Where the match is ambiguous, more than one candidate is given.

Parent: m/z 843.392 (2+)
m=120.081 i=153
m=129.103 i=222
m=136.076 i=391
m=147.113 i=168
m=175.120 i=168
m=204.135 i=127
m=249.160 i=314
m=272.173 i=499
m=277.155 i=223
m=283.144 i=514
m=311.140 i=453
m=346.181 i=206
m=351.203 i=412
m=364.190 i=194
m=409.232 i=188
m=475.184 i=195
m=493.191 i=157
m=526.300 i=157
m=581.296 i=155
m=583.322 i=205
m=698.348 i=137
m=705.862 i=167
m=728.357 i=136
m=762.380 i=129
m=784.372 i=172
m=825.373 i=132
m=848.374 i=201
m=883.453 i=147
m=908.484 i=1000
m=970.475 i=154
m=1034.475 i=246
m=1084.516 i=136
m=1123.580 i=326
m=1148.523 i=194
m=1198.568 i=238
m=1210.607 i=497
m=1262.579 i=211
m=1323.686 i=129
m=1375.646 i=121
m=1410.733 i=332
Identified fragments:
175.12  y1
272.17  y2
409.23  y3
848.37  y6
1034.48  y8
1148.52  y9
1375.65  y11
311.14  b2
784.37  y6-CH4SO
970.48  y8-CH4SO
1084.52  y9-CH4SO
1198.57  y10-CH4SO
283.14  a2
120.08  imm. F
136.08  imm. Y
Candidate: FYLNNSVM[+15.9949]EYHPR
Match confidence: 0.99
Modifications: oxidation on M8; Intensity explained: 39%; Bonds covered: 7 of 12; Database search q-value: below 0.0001; Protein match: Cyclin-H (CCNH, P51946); Location: 90-102; Species: Homo sapiens; Neutral mass: 1684.769 Da

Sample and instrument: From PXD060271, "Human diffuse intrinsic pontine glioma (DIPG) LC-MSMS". Source organism: Homo sapiens. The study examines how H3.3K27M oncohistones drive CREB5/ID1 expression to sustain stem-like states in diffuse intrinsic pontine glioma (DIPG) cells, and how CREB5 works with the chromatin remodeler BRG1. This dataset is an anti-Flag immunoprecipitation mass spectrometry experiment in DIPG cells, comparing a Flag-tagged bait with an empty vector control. Proteins were subjected to digestion with trypsin. Note that the data were acquired on Q Exactive HF with HCD fragmentation.